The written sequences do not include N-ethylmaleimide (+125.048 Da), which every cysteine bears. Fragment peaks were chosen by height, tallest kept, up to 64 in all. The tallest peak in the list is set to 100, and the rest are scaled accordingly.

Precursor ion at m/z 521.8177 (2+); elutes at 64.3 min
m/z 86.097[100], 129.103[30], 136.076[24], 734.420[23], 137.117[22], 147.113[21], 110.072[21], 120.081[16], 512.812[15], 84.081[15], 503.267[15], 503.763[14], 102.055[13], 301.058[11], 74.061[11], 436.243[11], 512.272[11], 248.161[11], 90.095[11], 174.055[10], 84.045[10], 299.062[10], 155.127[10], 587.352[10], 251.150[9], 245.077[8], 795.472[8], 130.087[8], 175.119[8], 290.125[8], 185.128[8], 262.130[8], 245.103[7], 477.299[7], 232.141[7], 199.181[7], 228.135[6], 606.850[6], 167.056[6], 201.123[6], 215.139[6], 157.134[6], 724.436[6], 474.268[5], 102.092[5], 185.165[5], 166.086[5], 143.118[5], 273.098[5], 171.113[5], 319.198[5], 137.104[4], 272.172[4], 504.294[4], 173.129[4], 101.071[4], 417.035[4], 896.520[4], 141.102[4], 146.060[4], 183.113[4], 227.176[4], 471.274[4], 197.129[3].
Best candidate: none found
Measured neutral mass: 1041.621 Da

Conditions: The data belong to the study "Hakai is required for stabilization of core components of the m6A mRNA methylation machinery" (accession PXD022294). Sample origin: Drosophila melanogaster. Conditions of this sample: strain: S2R+; material: cells; silac mix: Hakai knockdown (heavy) vs lacZ control knockdown (light), forward. Proteins were subjected to digestion with trypsin. Instrument: Q Exactive Plus; fragmentation: HCD.